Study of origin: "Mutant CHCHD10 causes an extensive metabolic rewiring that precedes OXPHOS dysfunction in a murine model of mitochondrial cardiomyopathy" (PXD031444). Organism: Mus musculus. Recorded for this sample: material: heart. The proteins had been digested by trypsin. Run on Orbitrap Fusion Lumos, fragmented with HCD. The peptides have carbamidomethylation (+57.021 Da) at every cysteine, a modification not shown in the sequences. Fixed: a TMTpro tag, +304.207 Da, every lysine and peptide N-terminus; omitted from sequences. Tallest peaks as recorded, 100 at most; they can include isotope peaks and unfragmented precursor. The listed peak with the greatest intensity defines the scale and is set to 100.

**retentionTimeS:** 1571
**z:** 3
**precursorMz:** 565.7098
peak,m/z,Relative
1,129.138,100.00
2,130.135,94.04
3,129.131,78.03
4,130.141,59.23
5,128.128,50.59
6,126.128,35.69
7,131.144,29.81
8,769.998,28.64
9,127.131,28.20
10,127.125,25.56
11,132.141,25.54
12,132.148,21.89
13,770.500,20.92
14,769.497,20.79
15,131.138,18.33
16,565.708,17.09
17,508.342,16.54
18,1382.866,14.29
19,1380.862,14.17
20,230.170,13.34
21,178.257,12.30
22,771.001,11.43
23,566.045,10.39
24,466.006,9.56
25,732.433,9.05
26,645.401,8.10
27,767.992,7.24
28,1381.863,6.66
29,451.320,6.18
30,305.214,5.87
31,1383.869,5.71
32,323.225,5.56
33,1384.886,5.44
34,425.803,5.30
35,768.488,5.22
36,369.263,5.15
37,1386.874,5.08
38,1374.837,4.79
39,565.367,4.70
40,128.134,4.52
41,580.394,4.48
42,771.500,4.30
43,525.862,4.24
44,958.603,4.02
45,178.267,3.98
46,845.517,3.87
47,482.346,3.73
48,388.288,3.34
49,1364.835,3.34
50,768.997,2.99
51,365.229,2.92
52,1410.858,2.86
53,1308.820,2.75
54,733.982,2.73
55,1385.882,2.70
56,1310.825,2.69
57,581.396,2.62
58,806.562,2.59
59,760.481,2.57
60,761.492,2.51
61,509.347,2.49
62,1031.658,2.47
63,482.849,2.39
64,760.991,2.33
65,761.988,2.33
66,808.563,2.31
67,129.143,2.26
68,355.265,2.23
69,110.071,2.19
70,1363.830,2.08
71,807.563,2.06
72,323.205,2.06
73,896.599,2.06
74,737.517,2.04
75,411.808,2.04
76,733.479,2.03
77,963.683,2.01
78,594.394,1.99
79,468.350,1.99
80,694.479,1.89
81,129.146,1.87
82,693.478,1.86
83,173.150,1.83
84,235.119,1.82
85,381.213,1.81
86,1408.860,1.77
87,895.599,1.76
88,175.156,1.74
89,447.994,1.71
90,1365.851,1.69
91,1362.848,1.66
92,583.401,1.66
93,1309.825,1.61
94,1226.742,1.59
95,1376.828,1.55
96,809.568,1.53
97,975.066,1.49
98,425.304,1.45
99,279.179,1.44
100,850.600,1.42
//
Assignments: 451.320 y1 +K, 508.342 y2 +G, 645.401 y3 +H, 323.205 y3²⁺, 732.433 y4 +S, 845.517 y5 +L, 958.603 y6 +L, 737.517 b1 +K, 369.263 b1²⁺, 850.600 b2 +L, 425.803 b2²⁺, 963.683 b3 +L, 482.346 b3²⁺, 525.862 b4²⁺ +S, 594.394 b5²⁺ +H, 565.708 precursor³⁺, 110.071 imm H, 305.214 cleaved tag, 126.128 tag reporter, 127.125 tag reporter, 127.131 tag reporter, 128.128 tag reporter, 128.134 tag reporter, 129.131 tag reporter, 129.138 tag reporter, 129.143 tag reporter, 129.146 tag reporter, 130.135 tag reporter, 130.141 tag reporter, 131.138 tag reporter, 131.144 tag reporter, 132.141 tag reporter, 132.148 tag reporter, 482.849 b3²⁺ 13C, 509.347 y2 13C, 566.045 precursor³⁺ 13C
First choice: KLLSHGK [confident]
Elemental formula: C59[13C]21H138N14[15N]6O18
Monoisotopic mass: 1694.1025 Da
Explained intensity: 70%
Bond coverage: 6 of 6
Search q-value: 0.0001
Source protein: Large ribosomal subunit protein eL6 (Rpl6, P47911)
Position in protein: 132-138